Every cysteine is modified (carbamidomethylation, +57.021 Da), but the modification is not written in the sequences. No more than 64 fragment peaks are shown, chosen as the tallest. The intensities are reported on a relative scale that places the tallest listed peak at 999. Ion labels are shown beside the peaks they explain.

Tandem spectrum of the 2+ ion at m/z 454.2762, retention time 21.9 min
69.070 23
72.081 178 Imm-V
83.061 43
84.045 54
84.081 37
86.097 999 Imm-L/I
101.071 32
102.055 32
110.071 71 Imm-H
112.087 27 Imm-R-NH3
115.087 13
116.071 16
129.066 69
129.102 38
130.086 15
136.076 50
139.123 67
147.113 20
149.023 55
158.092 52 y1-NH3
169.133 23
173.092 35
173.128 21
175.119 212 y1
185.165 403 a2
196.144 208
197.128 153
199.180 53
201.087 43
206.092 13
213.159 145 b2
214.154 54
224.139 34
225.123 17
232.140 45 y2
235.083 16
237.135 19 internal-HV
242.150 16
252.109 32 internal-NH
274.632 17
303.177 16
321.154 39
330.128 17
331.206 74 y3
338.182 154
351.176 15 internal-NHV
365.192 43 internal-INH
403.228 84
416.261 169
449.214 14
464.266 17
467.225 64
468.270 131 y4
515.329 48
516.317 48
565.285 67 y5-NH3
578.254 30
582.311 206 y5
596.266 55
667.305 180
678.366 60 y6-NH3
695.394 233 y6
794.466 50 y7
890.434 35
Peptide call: IVINHVGR
Confidence: very high
Mods: none
Chemical formula: C40H70N14O10
Matched intensity: 58%
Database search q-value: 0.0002
Protein: T-complex protein 1 subunit theta (G4VPS5)
Location: 55-62
Species: Schistosoma mansoni
Precursor neutral mass: 906.538 Da

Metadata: The material is from Schistosoma mansoni. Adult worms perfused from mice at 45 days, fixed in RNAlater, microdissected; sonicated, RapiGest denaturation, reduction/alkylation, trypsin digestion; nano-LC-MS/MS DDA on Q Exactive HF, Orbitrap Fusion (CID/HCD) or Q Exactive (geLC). Experimental condition: material: male posterior third (back end); time: adult, 45 days after mouse infection; sex: male. The enzyme used for digestion was trypsin.